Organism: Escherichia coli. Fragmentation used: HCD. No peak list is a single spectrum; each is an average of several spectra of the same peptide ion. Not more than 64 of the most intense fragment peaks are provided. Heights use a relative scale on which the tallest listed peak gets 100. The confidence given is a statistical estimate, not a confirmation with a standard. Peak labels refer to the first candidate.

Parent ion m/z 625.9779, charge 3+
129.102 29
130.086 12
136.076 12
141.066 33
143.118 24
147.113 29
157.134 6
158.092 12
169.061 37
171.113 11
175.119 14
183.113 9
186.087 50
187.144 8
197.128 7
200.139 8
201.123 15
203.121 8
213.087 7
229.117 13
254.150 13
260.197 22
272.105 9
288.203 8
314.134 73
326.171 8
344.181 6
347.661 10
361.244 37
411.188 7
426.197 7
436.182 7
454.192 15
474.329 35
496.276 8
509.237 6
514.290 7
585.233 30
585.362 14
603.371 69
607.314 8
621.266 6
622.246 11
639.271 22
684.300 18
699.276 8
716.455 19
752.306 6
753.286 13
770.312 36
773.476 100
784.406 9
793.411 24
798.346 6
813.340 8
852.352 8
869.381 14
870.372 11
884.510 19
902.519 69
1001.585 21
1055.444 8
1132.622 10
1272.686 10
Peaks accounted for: y1-H2O (129.102); y1-NH3 (130.086); int GI-CO (143.118); y1 (147.113); a2 (158.092); b2-NH3 (169.061); int GI (171.113); b2 (186.087); int VE-CO (201.123); int PD (213.087); int VE (229.117); y2 (260.197); int ELT-H2O (326.171); int ELT (344.181); y3 (361.244); y4 (474.329); y5-H2O (585.362); y5 (603.371); y6 (716.455); y7 (773.476); y8-H2O (884.510); y8 (902.519); y9 (1001.585); y10 (1132.622); y12-H2O (1272.686)
ID: ANPDM[Carbamidomethyl]SAMVEGIELTLK
Confidence in the match: 70%
Could also be: ANPDMSAM[Carbamidomethyl]VEGIELTLK - 20%; ANPD[Carbamidomethyl]MSAMVEGIELTLK - 5%
Too few site-determining ions to place the modification firmly.
From protein: Protein GrpE (grpE, P09372); Protein positions: 112-128; Species: Escherichia coli